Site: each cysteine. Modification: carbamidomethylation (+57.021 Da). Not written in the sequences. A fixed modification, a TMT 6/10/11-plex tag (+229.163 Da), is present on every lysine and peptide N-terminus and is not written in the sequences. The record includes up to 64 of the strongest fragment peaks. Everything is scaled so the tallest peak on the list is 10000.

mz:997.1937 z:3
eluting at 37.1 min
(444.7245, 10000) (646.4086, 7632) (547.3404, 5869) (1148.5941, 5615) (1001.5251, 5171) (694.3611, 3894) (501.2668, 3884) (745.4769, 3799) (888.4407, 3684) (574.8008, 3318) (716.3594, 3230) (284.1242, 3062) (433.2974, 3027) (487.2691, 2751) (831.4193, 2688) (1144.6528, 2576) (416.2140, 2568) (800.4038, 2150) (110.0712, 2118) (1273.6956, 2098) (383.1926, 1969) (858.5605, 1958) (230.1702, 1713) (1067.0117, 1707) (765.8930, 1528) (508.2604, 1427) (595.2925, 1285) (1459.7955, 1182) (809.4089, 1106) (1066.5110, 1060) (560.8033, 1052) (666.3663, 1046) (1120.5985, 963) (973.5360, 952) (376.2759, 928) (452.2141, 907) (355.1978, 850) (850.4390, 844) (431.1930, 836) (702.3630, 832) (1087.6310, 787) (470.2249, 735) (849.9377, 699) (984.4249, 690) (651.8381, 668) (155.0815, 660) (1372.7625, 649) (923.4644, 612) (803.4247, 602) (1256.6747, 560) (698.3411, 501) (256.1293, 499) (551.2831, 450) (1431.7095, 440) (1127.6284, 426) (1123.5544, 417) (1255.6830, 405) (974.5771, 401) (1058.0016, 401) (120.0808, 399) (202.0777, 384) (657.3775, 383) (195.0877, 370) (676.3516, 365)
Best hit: YDSVHGIFPGEVSVEGNDLVVNGK
Est. probability: 99%
Elemental formula: C128[13C]8H211N31[15N]2O42; Calculated mass: 2988.5598 Da; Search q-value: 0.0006; Measured neutral mass: 2988.559 Da; Order not shown by the fragments: Y1-D2, P9-G10, N17-D18
Fragment ions: 444.7245 -> b6++, 646.4086 -> y4, 547.3404 -> y3, 1148.5941 -> b8, 1001.5251 -> b7, 694.3611 -> b4, 501.2668 -> b7++, 745.4769 -> y5, 888.4407 -> b6, 574.8008 -> b8++, 716.3594 -> b11++, 284.1242 -> int PGE, 433.2974 -> y2, 831.4193 -> b5, 1144.6528 -> y9, 416.2140 -> b5++, 800.4038 -> b13-H2O++, 110.0712 -> immonium H, 1273.6956 -> y10, 383.1926 -> int PGEV, 858.5605 -> y6, 230.1702 -> whole tag, 1067.0117 -> b18++ iso1, 765.8930 -> b12++, 508.2604 -> b2, 595.2925 -> b3, 1459.7955 -> y12, 809.4089 -> b13++, 1066.5110 -> b18++, 666.3663 -> a4, 1120.5985 -> a8, 973.5360 -> a7, 376.2759 -> y1, 850.4390 -> b14-H2O++ iso1, 431.1930 -> int FPGE, 1087.6310 -> y8, 470.2249 -> int PGEVS, 849.9377 -> b14-H2O++, 651.8381 -> b10++, 155.0815 -> int PG, 1372.7625 -> y11, 923.4644 -> b15++, 803.4247 -> a5, 1256.6747 -> y10-NH3, 1431.7095 -> b11, 1127.6284 -> y9-NH3, 1255.6830 -> y10-H2O, 1058.0016 -> b18-NH3++, 120.0808 -> immonium F, 195.0877 -> int HG, 676.3516 -> b4-H2O

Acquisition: Species sampled: Chryseobacterium sp. P567. The sample: strain: WX1; material: cells; time: 24 h; medium: doxycycline degradation medium. Protease for the digest: trypsin. The mass spectrometer used was Orbitrap Exploris 480, with HCD as the fragmentation method.